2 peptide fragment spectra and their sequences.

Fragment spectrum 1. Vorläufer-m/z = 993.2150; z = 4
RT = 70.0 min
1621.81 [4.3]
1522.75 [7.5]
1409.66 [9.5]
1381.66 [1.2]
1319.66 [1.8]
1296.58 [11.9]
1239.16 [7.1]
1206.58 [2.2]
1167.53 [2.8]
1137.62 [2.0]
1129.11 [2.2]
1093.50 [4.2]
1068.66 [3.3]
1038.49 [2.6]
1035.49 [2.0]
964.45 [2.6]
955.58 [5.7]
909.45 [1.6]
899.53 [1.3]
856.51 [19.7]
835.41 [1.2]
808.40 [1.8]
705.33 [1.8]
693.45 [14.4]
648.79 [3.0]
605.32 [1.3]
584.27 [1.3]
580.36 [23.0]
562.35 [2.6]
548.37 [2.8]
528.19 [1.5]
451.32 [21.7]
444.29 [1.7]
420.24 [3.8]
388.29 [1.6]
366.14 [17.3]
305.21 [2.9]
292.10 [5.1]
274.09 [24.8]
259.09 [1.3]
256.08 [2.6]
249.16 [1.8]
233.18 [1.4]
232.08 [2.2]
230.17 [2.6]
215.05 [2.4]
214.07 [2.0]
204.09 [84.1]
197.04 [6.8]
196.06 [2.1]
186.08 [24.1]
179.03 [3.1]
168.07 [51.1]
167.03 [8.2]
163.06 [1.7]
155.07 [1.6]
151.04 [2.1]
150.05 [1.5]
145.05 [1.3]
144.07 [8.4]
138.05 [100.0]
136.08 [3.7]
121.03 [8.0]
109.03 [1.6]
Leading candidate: (tmtpro)-DNATEEEILVYLEK(tmtpro) carrying about 1696 Da of N-glycan of unsettled composition
Assignment confidence: 0.90
Precursor neutral mass: 3968.831 Da
Matched peaks: Y immonium at 136.08, HexNAc fragment oxonium at 138.05, HexNAc fragment oxonium at 144.07, HexNAc-2H2O oxonium at 168.07, HexNAc-H2O oxonium at 186.08, HexNAc oxonium at 204.09, int. EE at 259.09, cleaved tag at 305.21, HexHexNAc oxonium at 366.14, b1 at 420.24, y1 at 451.32, Hex2HexNAc oxonium at 528.19, y2-H2O at 562.35, y2 at 580.36, b3 at 605.32, y3 at 693.45, b5 at 835.41, y4 at 856.51, y5 at 955.58, b6 at 964.45, y6 at 1068.66, b7 at 1093.50, Y0++ at 1137.62, b8 at 1206.58, Y1++ at 1239.16, b9 at 1319.66

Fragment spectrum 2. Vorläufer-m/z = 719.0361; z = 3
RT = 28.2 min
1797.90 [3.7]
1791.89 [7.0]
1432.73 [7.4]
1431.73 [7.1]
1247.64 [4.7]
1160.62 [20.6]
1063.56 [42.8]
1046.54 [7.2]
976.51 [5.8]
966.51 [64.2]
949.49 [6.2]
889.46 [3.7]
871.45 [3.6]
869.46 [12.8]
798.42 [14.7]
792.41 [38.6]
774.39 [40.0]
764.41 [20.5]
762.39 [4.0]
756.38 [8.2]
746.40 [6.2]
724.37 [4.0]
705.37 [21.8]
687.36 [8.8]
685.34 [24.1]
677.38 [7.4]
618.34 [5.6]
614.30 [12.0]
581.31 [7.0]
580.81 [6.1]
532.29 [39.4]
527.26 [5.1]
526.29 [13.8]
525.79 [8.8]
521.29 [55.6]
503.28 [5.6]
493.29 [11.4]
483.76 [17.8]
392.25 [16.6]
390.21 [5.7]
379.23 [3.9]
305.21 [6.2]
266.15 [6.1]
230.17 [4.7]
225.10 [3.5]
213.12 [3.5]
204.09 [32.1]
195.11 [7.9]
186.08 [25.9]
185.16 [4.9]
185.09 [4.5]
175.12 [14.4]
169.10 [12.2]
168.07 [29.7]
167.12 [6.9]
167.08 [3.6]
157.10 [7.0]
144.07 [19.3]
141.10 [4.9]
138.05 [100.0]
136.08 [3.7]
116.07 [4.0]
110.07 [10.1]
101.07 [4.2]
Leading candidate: (tmtpro)-SEPSSPPPAIASHSQR with O-linked sugar of composition HexNAc1 (+203.079 Da); the site is not settled
Assignment confidence: 0.90
Precursor neutral mass: 2154.086 Da
Matched peaks: Q immonium at 101.07, H immonium at 110.07, HexNAc fragment oxonium at 138.05, int. PA-CO at 141.10, HexNAc fragment oxonium at 144.07, int. PS-CO at 157.10, int. PS-H2O at 167.08, int. PP-CO at 167.12, HexNAc-2H2O oxonium at 168.07, int. PA at 169.10, y1 at 175.12, int. PS at 185.09, HexNAc-H2O oxonium at 186.08, int. PP at 195.11, HexNAc oxonium at 204.09, int. SH at 225.10, int. PPA at 266.15, cleaved tag at 305.21, int. PPAI at 379.23, y3 at 390.21, b1 at 392.25, y9++ at 483.76, a2 at 493.29, b2-H2O at 503.28, b2 at 521.29, y4 at 527.26, y10++ at 532.29, y11++ at 580.81, y11++ iso1 at 581.31, y5 at 614.30, b3 at 618.34, a4 at 677.38, y6 at 685.34, b4-H2O at 687.36, b4 at 705.37, a5 at 764.41, b5-H2O at 774.39, b5 at 792.41, y7 at 798.42, y8 at 869.46, b6-H2O at 871.45, b6 at 889.46, y9-NH3 at 949.49, y9 at 966.51, Y0++ at 976.51, y10-NH3 at 1046.54, y10 at 1063.56, y11 at 1160.62, y12 at 1247.64, y14 at 1431.73, y14 iso1 at 1432.73

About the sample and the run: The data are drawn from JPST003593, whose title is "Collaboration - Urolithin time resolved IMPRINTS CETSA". Sample from Homo sapiens. Experimental condition: strain: HEK293; material: cells; fraction: 2. Digestion protease: trypsin. These are HCD spectra acquired on Q Exactive.